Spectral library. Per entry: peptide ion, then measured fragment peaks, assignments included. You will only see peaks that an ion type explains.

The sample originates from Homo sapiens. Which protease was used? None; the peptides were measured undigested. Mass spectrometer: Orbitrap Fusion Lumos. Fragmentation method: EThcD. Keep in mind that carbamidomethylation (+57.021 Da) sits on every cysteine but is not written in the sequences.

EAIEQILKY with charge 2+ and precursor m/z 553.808
136.077=17 (imm. Y)
173.093=38 (a2)
182.083=21 (y1)
183.078=16 (b2-H2O)
201.088=40 (b2)
240.100=34 (internal EQ-H2O)
242.152=15 (internal QI)
242.187=36 (internal LK)
243.136=21 (internal IE)
258.110=48 (internal EQ)
296.162=23 (b3-H2O)
310.177=71 (y2)
371.193=67 (internal IEQ)
423.265=23 (y3)
520.327=75 (z4)
536.348=31 (y4)
588.300=102 (c5)
648.385=152 (z5)
656.362=15 (a6)
664.406=52 (y5)
666.348=16 (b6-H2O)
684.360=54 (b6)
701.385=217 (c6)
777.430=206 (z6)
793.447=125 (y6)
797.443=117 (b7)
814.470=473 (c7)
942.565=999 (c8)
Confidence: high

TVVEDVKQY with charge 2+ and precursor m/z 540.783
136.076=93 (imm. Y)
173.129=554 (a2)
201.124=197 (b2)
344.146=162 (internal VED)
422.217=744 (z3)
438.238=90 (y3)
521.289=166 (z4)
537.304=217 (y4)
636.307=267 (z5)
637.320=754 (z5+H)
643.333=85 (b6)
660.358=307 (c6)
765.358=70 (z6)
788.455=713 (c7)
864.433=121 (z7)
880.447=168 (y7)
916.518=999 (c8)
963.500=83 (z8)
Confidence: very high

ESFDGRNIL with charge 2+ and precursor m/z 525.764
120.081=245 (imm. F)
499.312=354 (z4)
500.323=207 (z4+H)
556.335=87 (z5)
572.354=150 (y5)
671.364=79 (z6)
687.376=98 (y6)
708.323=314 (c6-H)
709.323=470 (c6)
823.370=259 (c7)
834.449=106 (y7)
903.461=153 (y8-H2O)
905.461=256 (z8)
921.480=67 (y8)
936.458=999 (c8)
Confidence: very high